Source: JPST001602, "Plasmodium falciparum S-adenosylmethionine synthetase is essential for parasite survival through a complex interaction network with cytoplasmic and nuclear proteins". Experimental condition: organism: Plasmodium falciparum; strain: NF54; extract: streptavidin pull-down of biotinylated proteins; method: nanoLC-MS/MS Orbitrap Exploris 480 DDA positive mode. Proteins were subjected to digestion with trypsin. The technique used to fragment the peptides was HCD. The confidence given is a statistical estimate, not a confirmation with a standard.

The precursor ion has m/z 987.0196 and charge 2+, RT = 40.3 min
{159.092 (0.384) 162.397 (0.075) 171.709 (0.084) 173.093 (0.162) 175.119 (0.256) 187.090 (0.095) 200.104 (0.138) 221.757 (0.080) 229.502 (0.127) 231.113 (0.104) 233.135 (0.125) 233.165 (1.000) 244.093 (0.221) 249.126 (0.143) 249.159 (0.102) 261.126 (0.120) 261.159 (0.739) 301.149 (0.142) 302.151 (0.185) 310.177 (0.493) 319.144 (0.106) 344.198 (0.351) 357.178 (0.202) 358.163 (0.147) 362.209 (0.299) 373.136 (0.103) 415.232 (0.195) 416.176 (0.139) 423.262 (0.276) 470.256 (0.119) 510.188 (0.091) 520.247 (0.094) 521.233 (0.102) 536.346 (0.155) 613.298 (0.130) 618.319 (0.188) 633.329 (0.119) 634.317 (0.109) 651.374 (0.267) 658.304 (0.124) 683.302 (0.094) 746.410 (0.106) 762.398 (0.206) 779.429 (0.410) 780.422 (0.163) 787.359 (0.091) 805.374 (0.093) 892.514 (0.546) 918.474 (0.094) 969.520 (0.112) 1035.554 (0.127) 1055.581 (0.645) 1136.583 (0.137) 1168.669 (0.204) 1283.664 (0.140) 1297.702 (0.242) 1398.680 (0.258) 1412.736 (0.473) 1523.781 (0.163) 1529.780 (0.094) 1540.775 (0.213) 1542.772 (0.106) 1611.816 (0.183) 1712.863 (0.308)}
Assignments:
y2	310.177
y3	423.262
y4	536.346
y5	651.374
y6	779.429
y7	892.514
y8	1055.581
y9	1168.669
y10	1297.702
y11	1412.736
y12	1540.775
y13	1611.816
y14	1712.863
b2	261.159
b3	362.209
b7	805.374
y6-NH3	762.398
y12-NH3	1523.781
b3-H2O	344.198
b4-H2O	415.232
b7-H2O	787.359
a2	233.165
internal TA	173.093
internal AQ	200.104
internal FT-H2O	231.113
internal QD	244.093
internal FT	249.126
internal TAQ	301.149
internal IQD	357.178
internal DEL	358.163
internal QDE	373.136
internal TAQD	416.176
Putative peptide: IFTAQDELYIQDIIYK
Confidence in the match: 99%
Mods: none
Monoisotopic mass: 1972.0193 Da
Backbone bonds with an ion: 13 of 15
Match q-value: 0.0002
Measured neutral mass: 1972.025 Da
Residues the ladder does not order: I1-F2, Y15-K16